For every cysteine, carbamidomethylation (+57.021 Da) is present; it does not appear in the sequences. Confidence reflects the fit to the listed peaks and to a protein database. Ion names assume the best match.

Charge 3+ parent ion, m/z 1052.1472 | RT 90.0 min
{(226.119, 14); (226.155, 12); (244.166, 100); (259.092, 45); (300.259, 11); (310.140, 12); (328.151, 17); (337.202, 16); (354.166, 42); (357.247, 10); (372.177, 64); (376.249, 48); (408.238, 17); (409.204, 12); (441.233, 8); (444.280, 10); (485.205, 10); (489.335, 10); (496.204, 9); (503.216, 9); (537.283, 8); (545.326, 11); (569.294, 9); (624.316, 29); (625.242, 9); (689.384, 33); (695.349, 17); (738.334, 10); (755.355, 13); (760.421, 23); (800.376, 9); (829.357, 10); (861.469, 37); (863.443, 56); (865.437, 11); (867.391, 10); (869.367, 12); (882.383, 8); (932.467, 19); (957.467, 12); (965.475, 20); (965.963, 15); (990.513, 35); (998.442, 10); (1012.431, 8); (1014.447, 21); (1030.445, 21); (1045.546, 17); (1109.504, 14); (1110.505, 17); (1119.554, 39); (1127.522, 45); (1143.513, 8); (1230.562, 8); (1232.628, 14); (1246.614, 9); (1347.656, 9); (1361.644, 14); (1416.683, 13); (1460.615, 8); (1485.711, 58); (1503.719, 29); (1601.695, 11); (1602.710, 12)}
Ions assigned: 310.140 int PTE-H2O, 328.151 int PTE, 337.202 y3, 408.238 y4, 441.233 int LPTE, 537.283 y5, 569.294 int PTELQ, 624.316 y6, 695.349 y7, 829.357 b8, 863.443 y9, 882.383 b9-H2O, 932.467 y10-H3PO4, 965.475 y19-H3PO4++, 1012.431 y10-H2O, 1014.447 b10, 1030.445 y10, 1045.546 y11-H3PO4, 1109.504 b11-H2O, 1110.505 b11-NH3, 1127.522 b11, 1143.513 y11, 1230.562 y12, 1246.614 y13-H3PO4, 1361.644 y14-H3PO4
Top candidate: VEGSPTEEANLPTELQDNSLS[+79.9663]PAASEAGEK[+4.0251]
Posterior probability: 90%
PTMs: phosphorylation on S21 and a SILAC label on K30
Theoretical neutral mass: 3153.4177 Da
Source protein: Lipopolysaccharide-responsive and beige-like anchor protein (LRBA, P50851)
Organism: Homo sapiens
Precursor neutral mass: 3153.420 Da
Order not fixed by the main ion series: V1-E8, A9-N10, P12-N18, P22-A23, G28-K30

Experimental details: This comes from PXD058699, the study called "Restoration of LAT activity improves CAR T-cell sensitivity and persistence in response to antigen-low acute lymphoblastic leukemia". Source organism: Homo sapiens. Recorded for this sample: strain: Jurkat (CD22BBz CAR clone) co-incubated with NALM6; material: cells; time: 15 min co-incubation; extract: phosphopeptides (TiO2 and Fe-NTA enrichment); fraction: high pH fraction 5. Proteins were cut into peptides with trypsin. Fragmentation was carried out by HCD, with Q Exactive HF-X as the instrument.